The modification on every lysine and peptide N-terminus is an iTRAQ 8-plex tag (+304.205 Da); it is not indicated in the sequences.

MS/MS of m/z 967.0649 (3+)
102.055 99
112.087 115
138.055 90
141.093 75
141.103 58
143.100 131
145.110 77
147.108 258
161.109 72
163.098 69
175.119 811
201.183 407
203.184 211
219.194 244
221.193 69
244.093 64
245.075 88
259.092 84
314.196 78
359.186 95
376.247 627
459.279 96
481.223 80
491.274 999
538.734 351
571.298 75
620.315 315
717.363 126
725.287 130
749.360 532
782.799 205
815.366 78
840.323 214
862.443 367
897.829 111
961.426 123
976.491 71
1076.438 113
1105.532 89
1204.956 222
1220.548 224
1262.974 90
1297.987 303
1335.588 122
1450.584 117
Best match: ADEEINEDDDEEDDEDEEQRR
How sure: 99%
Mods: only the fixed ones
Elemental formula: C105[13C]7H171N32[15N]O57
Intensity explained: 75%
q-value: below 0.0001
Species: Acanthochromis polyacanthus
Observed mass: 2898.173 Da
Matched peaks: 175.12 y1, 459.28 y3, 717.36 y5, 359.19 y5²⁺, 961.43 y7, 481.22 y7²⁺, 538.73 y8²⁺, 725.29 y11²⁺, 782.80 y12²⁺, 840.32 y13²⁺, 897.83 y14²⁺, 1204.96 y19²⁺, 376.25 b1, 491.27 b2, 620.32 b3, 749.36 b4, 862.44 b5, 976.49 b6, 1105.53 b7, 1220.55 b8, 1335.59 b9, 1450.58 b10, 314.20 y2-NH3, 571.30 y4-NH3, 815.37 y6-NH3, 244.09 internal NE, 245.08 internal DE, 259.09 internal EE, 102.06 immonium E, 112.09 immonium R-NH3

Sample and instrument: Sample origin: Acanthochromis polyacanthus. Sample conditions: material: whole brain; time: juvenile, 5 weeks old; extract: protein, tryptic peptides, SCX fractionated; mixed channels: control and elevated CO2 (short-term, long-term, inter-generational) for sensitive and tolerant parental phenotypes. Digestion enzyme: trypsin. These spectra were measured on Q Exactive HF.